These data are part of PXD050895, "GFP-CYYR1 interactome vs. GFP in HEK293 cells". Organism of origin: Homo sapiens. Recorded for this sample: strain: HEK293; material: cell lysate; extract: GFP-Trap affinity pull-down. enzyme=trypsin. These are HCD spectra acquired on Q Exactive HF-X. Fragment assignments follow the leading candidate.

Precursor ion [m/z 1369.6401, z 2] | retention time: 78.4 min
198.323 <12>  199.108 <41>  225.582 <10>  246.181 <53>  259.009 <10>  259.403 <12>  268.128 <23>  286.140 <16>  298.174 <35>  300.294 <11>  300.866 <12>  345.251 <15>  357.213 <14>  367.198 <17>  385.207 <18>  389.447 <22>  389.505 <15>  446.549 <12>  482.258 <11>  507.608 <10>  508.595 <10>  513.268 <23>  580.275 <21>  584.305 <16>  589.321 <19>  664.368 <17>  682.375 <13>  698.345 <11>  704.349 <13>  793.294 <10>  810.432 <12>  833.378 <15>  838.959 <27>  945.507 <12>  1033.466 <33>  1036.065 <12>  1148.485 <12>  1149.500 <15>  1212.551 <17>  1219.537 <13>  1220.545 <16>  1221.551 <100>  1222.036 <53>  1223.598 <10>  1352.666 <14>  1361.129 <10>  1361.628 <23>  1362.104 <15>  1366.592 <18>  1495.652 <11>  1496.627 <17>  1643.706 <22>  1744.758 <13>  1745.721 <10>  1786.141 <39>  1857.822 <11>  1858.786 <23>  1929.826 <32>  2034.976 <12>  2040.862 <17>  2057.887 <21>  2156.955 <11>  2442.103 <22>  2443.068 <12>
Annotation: b2 (199.108), y2 (246.181), int. PST-18 (268.128), int. PST (286.140), b3 (298.174), y3 (345.251), int. EVK (357.213), int. VPST (385.207), b5 (482.258), int. PSTVQ (513.268), int. PSTVQA (584.305), y5 (589.321), b7-18 (664.368), b7 (682.375), y6 (704.349), b8 (810.432), y7 (833.378), y9 (1033.466), y10 (1148.485), y22-17^2 (1212.551), y11 (1219.537), y11 isotope (1220.545), p-17^2 (1361.129), p-17^2 isotope (1361.628), y12 (1366.592), y13 (1495.652), y16 (1857.822)
First choice: TPVPSTVQANTFEFADAEEDDEVKV (98%)
Precursor mass error: +1.8 ppm
Explained intensity: 42%
Bond coverage: 16 of 24
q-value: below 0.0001
Protein match: Cdc42 effector protein 1 (CDC42EP1, Q00587)
Residues: 367-391
Taxon: Homo sapiens
Observed mass: 2737.266 Da
Order not fixed by the main ion series: T1-P2, P4-S5, T6-V7, N10-F12, A17-E18, D21-E22, K24-V25